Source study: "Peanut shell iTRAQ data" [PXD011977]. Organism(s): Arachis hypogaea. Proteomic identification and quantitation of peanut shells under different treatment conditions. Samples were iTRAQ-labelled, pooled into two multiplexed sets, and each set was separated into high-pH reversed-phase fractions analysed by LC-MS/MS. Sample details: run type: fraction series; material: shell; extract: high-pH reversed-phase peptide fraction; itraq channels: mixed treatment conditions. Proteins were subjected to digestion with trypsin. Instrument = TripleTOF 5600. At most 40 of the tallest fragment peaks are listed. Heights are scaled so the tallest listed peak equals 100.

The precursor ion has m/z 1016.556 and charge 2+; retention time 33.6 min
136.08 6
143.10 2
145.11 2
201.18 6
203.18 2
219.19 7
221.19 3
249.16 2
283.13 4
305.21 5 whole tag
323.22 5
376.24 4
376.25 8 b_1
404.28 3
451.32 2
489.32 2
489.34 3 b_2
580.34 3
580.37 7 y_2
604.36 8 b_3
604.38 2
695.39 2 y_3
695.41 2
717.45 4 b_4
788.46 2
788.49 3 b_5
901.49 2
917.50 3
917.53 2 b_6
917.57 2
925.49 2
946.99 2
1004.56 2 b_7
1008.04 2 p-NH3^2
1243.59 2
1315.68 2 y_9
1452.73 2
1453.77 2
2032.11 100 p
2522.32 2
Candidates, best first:
- [+304.2054]-AIDLAESSFVDK[+304.2054]E	very strong
Modified residues: an iTRAQ 8-plex tag on the N-terminus and an iTRAQ 8-plex tag on K12
Formula: C76[13C]14H146N20[15N]2O30
Intensity explained: 65%
Backbone bonds with an ion: 9 of 12
Precursor neutral mass: 2031.097 Da